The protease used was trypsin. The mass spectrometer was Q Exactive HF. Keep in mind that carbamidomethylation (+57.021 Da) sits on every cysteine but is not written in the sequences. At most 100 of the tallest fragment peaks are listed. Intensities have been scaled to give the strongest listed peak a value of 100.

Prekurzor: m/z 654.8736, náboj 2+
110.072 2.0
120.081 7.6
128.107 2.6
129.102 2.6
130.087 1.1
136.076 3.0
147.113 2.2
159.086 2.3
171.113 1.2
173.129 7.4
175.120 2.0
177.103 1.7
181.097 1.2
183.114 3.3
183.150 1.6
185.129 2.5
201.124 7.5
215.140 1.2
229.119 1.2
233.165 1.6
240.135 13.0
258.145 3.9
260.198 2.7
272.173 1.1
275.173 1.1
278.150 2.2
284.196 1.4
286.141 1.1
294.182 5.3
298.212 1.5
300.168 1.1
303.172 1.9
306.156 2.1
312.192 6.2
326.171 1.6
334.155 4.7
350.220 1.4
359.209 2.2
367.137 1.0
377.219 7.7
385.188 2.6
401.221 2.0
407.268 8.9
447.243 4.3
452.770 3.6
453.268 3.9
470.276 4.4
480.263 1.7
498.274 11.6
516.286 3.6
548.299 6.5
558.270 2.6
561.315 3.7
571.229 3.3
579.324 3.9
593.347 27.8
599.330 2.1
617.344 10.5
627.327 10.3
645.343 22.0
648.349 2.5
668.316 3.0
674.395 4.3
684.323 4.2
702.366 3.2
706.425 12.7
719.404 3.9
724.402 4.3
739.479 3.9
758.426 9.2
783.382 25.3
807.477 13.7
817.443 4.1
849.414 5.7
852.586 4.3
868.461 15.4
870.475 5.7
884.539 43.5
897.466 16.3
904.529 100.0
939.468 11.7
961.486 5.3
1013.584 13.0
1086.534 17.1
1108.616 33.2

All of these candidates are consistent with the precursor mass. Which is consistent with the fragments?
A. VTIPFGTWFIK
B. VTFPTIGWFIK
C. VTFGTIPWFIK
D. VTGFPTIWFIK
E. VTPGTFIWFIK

Answer: D (VTGFPTIWFIK).

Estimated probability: 99%
Assigned peaks:
m/z 147.113: y1
m/z 260.198: y2
m/z 407.268: y3
m/z 593.347: y4
m/z 706.425: y5
m/z 807.477: y6
m/z 904.529: y7
m/z 452.770: y7²⁺
m/z 1108.616: y9
m/z 201.124: b2
m/z 258.145: b3
m/z 129.102: y1-H2O
m/z 130.087: y1-NH3
m/z 183.114: b2-H2O
m/z 240.135: b3-H2O
m/z 173.129: a2
m/z 294.182: PTI-H2O internal
m/z 312.192: PTI internal
m/z 401.221: TIW internal
m/z 447.243: IWF internal
m/z 498.274: PTIW internal
m/z 645.343: PTIWF internal
m/z 758.426: PTIWFI internal
m/z 120.081: imm. F
m/z 453.268: y7²⁺ iso1